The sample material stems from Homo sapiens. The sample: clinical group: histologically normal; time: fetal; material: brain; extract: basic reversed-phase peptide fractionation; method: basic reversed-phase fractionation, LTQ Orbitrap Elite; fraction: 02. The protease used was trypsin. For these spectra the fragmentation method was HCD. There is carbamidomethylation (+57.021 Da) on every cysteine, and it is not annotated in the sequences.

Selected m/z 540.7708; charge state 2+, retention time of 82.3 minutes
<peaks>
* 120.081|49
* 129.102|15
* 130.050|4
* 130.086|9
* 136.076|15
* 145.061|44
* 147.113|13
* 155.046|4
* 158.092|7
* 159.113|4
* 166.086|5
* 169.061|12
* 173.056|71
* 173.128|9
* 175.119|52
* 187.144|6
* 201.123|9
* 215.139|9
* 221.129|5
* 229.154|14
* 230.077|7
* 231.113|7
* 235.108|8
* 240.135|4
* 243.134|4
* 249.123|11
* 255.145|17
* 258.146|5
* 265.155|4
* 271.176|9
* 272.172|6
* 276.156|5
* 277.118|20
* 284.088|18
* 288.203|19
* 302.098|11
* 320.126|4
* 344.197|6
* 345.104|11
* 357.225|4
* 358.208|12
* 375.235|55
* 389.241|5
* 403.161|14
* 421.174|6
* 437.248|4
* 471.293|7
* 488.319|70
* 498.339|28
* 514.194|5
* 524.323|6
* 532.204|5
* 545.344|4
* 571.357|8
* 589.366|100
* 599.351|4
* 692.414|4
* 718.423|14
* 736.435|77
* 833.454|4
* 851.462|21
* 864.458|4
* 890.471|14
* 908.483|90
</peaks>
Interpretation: (carb)-EGDFTLSLR
How sure: 99%
Competing matches: none in contention
Mods: carbamylation on the N-terminus; Precursor mass error: +2.1 ppm; Share of listed intensity explained: 74%; Bonds covered: 8 of 8; From protein: Tripartite motif-containing protein 2 (TRIM2, Q9C040); Position in protein: 398-406; Species: Homo sapiens; Observed mass: 1079.527 Da; Order not fixed by the main ion series: none
Marked peaks:
  120.08 imm. F
  145.06 a1
  158.09 y1-NH3
  173.06 b1
  173.13 int LS-CO
  175.12 y1
  187.14 int TL-CO
  201.12 int LS
  215.14 int TL
  221.13 int FT-CO
  230.08 b2
  231.11 int FT-H2O
  249.12 int FT
  271.18 y2-NH3
  288.20 y2
  320.13 int GDF
  345.10 b3
  357.23 y3-H2O
  358.21 y3-NH3
  375.24 y3
  421.17 int GDFT
  471.29 y4-NH3
  488.32 y4
  571.36 y5-H2O
  589.37 y5
  718.42 y6-H2O
  736.44 y6
  833.45 y7-H2O
  851.46 y7
  890.47 y8-H2O
  908.48 y8